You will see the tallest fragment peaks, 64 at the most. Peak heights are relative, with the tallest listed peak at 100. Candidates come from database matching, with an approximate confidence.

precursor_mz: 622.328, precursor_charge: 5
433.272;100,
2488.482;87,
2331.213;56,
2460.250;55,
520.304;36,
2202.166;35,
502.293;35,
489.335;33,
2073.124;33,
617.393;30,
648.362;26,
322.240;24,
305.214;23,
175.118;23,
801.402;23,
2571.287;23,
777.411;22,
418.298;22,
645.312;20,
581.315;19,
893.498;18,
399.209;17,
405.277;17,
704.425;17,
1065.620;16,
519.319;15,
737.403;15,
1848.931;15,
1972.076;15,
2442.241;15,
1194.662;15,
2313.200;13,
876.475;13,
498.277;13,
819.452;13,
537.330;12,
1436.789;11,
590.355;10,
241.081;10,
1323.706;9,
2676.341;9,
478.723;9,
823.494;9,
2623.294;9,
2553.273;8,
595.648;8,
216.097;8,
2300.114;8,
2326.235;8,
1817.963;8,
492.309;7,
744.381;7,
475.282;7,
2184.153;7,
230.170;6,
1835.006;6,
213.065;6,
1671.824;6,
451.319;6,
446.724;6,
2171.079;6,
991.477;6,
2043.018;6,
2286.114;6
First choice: [TMTpro]-QSQEEETHRLEIEELEK[TMTpro]SER
Certainty: 99%
PTMs: a TMTpro tag on the N-terminus and a TMTpro tag on K17; Calculated mass: 3106.6028 Da; Explained intensity: 53%; From protein: Titin (Ttn, A2ASS6); Location: 9503-9522
Peak annotations:
433.272;100 b1,
2488.482;87 ?,
2331.213;56 y16,
2460.250;55 y17,
520.304;36 b2,
2202.166;35 y15,
502.293;35 b2-H2O,
489.335;33 ?,
2073.124;33 y14,
617.393;30 ?,
648.362;26 b3,
322.240;24 ?,
305.214;23 whole tag,
175.118;23 y1,
801.402;23 ?,
2571.287;23 y18-NH3,
777.411;22 b4,
418.298;22 ?,
645.312;20 ?,
581.315;19 ?,
893.498;18 ?,
399.209;17 ?,
405.277;17 a1,
704.425;17 ?,
1065.620;16 y6,
519.319;15 ?,
737.403;15 ?,
1848.931;15 ?,
1972.076;15 y13,
2442.241;15 y17-H2O,
1194.662;15 y7,
2313.200;13 y16-H2O,
876.475;13 ?,
498.277;13 ?,
819.452;13 ?,
537.330;12 ?,
1436.789;11 y9,
590.355;10 ?,
241.081;10 ?,
1323.706;9 y8,
2676.341;9 ?,
478.723;9 ?,
823.494;9 y4,
2623.294;9 ?,
2553.273;8 ?,
595.648;8 ?,
216.097;8 int SQ,
2300.114;8 ?,
2326.235;8 ?,
1817.963;8 ?,
492.309;7 a2,
744.381;7 ?,
475.282;7 ?,
2184.153;7 y15-H2O,
230.170;6 ?,
1835.006;6 y12,
213.065;6 ?,
1671.824;6 b11,
451.319;6 ?,
446.724;6 ?,
2171.079;6 ?,
991.477;6 ?,
2043.018;6 ?,
2286.114;6 ?

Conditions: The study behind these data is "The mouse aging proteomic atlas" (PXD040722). The material is from Mus musculus. Sample conditions: strain: C57BL/6J; genotype: wild type; mixed in run: ages 6, 15, 24 and 30 months. Protease: trypsin. Source instrument: Orbitrap Fusion Lumos.